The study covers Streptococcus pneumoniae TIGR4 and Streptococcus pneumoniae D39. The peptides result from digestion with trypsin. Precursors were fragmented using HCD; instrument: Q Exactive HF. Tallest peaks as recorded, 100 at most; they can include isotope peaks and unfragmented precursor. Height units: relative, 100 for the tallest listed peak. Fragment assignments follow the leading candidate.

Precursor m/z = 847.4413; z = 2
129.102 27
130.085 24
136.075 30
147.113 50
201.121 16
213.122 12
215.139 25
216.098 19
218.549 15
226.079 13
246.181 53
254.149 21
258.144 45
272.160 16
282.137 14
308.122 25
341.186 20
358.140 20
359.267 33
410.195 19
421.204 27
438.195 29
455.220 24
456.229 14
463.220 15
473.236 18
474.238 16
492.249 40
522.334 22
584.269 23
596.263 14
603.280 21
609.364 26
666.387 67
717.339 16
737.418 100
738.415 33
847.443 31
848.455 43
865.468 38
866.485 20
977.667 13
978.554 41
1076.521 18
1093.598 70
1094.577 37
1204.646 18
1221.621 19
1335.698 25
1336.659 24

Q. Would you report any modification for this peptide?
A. No modification to report.

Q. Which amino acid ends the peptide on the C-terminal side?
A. That is lysine (K).

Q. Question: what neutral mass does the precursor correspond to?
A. Mass (neutral) 1692.868 Da, computed as (m/z − 1.00728) × 2.

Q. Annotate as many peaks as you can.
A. 147.113 = y1 | 246.181 = y2 | 359.267 = y3 | 522.334 = y4 | 609.364 = y5 | 666.387 = y6 | 737.418 = y7 | 865.468 = y8 | 978.554 = y9 | 1093.598 = y10 | 1335.698 = y12 | 258.144 = b3 | 473.236 = b5 | 129.102 = y1-H2O | 130.085 = y1-NH3 | 341.186 = b4-H2O | 455.220 = b5-H2O | 584.269 = b6-NH3 | 847.443 = prec++ | 215.139 = LT internal | 216.098 = TN internal | 254.149 = GLT-H2O internal | 272.160 = GLT internal | 308.122 = GSY internal | 136.075 = imm Y | 738.415 = y7 iso1

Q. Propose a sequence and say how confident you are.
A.
#1 SGLTNQDLQAGSYLVK (99%)